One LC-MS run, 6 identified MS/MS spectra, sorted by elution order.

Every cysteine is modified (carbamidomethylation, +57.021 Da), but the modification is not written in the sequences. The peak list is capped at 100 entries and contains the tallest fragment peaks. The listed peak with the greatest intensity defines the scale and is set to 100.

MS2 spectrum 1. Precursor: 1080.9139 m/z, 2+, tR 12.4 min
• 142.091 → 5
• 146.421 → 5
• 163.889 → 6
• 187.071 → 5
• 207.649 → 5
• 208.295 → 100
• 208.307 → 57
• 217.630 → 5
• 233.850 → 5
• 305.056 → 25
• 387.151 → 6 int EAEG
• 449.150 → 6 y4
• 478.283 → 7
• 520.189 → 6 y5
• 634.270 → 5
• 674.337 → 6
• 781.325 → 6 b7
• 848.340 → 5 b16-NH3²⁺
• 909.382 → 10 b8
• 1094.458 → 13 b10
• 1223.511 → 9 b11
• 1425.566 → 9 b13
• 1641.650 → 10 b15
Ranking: {"HQSEQGNQGQESDSEAEGED": 0.90}
PTMs: none
Chemical formula: C81H121N27O43
Precursor error: +1.0 ppm
Share of listed intensity explained: 25%
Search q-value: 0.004
Protein match: SPARC-like protein 1 (Sparcl1, P70663)

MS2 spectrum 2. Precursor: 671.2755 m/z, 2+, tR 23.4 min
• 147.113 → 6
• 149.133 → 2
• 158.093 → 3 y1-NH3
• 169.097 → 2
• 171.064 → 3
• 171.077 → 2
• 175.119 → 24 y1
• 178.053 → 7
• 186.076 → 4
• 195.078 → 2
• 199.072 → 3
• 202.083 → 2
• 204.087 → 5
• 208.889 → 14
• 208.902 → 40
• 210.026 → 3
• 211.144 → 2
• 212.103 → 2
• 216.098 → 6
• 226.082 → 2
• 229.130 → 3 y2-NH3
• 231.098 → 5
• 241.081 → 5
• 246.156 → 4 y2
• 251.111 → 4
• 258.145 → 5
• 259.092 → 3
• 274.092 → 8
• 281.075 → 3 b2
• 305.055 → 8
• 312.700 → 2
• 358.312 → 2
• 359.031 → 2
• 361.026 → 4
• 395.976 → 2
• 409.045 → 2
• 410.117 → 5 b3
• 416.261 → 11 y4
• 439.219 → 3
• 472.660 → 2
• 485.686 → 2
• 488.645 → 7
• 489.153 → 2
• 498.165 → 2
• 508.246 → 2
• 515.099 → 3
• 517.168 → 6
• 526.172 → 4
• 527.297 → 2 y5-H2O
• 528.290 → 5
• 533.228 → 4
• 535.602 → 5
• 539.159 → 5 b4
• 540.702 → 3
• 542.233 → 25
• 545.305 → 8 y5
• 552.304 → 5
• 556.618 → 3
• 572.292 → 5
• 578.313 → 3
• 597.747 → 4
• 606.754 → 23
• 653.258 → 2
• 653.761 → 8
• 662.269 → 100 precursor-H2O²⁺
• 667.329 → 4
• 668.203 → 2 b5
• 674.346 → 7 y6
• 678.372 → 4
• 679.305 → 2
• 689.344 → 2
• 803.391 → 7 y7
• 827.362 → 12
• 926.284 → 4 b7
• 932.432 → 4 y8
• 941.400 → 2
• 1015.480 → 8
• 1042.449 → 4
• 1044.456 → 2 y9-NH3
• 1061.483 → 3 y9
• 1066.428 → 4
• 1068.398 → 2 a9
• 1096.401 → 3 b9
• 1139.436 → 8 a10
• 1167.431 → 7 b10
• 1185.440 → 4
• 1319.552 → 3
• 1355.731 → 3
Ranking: {"EEEEEEEAVAR with a sodium ion in place of a proton (+21.982 Da); the site is not settled": 0.90}
Protein match: Chromogranin-A (Chga, P26339)

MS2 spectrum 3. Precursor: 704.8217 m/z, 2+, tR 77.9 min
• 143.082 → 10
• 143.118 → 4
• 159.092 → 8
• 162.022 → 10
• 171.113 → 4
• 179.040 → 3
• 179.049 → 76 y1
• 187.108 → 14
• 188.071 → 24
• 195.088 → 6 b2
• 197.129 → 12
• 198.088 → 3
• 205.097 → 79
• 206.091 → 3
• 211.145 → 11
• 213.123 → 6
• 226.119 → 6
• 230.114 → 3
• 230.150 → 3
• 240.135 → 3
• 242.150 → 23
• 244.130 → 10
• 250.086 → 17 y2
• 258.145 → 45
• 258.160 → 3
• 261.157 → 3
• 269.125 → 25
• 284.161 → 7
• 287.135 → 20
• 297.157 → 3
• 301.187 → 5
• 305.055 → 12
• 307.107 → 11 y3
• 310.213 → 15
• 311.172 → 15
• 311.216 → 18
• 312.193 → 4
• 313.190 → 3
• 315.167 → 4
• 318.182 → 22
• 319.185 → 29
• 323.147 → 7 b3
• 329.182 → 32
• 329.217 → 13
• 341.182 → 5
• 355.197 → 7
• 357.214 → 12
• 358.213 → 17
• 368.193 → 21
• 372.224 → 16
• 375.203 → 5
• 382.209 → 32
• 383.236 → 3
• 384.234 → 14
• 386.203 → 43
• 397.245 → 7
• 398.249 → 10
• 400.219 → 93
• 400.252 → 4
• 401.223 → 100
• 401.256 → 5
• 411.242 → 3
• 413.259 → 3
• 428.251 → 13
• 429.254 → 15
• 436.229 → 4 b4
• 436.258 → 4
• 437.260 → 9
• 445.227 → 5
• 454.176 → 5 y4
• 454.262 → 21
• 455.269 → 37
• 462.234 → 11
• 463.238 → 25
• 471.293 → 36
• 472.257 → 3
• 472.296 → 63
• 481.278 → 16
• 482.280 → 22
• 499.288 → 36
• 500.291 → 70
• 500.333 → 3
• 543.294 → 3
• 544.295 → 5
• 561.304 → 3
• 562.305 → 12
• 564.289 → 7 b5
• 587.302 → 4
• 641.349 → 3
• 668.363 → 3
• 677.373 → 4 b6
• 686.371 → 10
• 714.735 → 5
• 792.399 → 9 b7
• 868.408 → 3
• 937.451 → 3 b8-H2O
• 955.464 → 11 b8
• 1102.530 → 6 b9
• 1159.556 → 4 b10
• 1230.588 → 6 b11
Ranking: {"GHQLQLDYFGAC": 0.90}
PTMs: only the fixed ones
Chemical formula: C62H89N17O19S
Precursor error: +3.3 ppm
Share of listed intensity explained: 12%
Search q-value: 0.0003
Protein match: SPARC-like protein 1 (Sparcl1, P70663)

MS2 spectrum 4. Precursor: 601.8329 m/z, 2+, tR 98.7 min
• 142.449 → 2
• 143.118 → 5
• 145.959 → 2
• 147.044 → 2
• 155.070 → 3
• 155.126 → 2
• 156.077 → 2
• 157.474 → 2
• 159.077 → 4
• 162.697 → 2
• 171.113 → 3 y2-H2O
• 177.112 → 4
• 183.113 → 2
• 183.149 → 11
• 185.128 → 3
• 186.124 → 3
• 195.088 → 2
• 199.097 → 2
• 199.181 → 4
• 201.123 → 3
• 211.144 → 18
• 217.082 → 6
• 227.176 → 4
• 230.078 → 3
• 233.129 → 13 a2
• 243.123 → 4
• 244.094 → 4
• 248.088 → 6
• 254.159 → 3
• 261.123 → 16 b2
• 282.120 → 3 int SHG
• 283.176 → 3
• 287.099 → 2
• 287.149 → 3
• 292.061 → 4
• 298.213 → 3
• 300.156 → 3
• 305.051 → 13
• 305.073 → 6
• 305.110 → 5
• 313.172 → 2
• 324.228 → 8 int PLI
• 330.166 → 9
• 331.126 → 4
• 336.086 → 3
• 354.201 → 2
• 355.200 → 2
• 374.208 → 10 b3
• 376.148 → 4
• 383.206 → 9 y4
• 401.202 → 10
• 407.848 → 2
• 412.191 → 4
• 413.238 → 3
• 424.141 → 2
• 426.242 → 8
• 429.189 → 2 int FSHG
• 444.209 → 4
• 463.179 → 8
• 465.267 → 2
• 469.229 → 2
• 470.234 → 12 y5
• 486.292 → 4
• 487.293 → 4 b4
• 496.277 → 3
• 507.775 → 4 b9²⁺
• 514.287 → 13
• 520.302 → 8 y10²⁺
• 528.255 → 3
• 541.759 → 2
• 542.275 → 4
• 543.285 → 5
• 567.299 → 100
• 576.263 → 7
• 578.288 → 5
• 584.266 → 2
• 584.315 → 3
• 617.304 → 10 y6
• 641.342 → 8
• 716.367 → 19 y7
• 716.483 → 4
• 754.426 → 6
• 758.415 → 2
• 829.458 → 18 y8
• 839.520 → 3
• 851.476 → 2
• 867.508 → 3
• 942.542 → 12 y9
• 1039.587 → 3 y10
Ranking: {"YPLIVFSHGLG": 0.99}
PTMs: none
Chemical formula: C59H87N13O14
Precursor error: +1.4 ppm
Share of listed intensity explained: 27%
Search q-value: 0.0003
Protein match: Platelet-activating factor acetylhydrolase (Pla2g7, Q60963)

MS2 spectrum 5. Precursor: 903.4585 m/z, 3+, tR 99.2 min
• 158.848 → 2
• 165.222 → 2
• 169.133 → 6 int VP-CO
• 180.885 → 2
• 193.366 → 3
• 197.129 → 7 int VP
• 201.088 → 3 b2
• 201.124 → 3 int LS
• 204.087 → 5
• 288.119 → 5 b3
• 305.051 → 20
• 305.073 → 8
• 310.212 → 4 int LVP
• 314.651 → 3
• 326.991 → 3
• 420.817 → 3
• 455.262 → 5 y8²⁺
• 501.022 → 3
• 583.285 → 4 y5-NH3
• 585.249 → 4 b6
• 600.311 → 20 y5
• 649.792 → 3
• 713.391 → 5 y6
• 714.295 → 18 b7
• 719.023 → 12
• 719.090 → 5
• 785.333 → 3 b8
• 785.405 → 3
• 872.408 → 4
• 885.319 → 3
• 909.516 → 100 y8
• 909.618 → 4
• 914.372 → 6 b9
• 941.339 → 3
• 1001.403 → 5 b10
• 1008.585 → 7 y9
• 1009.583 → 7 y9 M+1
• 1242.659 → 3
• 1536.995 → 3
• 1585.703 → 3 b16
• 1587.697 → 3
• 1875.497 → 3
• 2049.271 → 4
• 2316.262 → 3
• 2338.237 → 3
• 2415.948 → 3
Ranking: {"AESPEAEAESPLSSEALVPVLPAQER as its M+2 isotope": 0.90}
PTMs: none
Chemical formula: C116H188N30O44
Share of listed intensity explained: 65%
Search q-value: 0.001
Protein match: Peptidase inhibitor 16 (Pi16, Q9ET66)

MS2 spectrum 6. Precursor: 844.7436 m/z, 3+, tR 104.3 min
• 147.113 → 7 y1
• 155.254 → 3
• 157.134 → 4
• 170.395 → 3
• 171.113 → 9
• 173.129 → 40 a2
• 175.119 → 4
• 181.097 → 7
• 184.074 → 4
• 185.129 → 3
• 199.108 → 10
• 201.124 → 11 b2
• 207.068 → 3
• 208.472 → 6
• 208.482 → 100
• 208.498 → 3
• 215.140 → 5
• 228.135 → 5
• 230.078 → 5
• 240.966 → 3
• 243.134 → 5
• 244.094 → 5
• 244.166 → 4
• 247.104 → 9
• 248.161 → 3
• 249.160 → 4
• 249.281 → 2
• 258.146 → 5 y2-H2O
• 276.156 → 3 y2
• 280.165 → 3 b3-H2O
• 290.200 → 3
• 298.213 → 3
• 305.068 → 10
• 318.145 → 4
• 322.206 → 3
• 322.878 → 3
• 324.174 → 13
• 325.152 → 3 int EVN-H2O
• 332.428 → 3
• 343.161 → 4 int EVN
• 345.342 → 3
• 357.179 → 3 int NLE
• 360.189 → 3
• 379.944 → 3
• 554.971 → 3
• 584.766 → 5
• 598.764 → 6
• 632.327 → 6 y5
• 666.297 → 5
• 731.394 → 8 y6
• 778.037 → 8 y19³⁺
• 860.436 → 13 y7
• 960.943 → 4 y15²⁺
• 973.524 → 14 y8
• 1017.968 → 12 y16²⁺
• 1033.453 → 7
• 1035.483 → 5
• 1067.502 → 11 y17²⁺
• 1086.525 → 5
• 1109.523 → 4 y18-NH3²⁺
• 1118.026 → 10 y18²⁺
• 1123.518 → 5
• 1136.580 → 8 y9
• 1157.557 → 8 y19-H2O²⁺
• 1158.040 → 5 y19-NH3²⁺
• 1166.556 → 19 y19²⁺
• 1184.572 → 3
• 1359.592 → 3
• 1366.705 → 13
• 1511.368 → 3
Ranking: {"SIPTVNENLENYYLEVNELEK + a sodium ion in place of a proton (+21.982 Da) (site open)": 0.90}
Protein match: Lumican (Lum, P51885)

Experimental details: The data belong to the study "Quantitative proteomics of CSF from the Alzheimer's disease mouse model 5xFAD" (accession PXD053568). The sample originates from Mus musculus. Experimental condition: material: cerebrospinal fluid. Proteolysis: trypsin. Mass spectrometer Q Exactive HF, fragmentation HCD.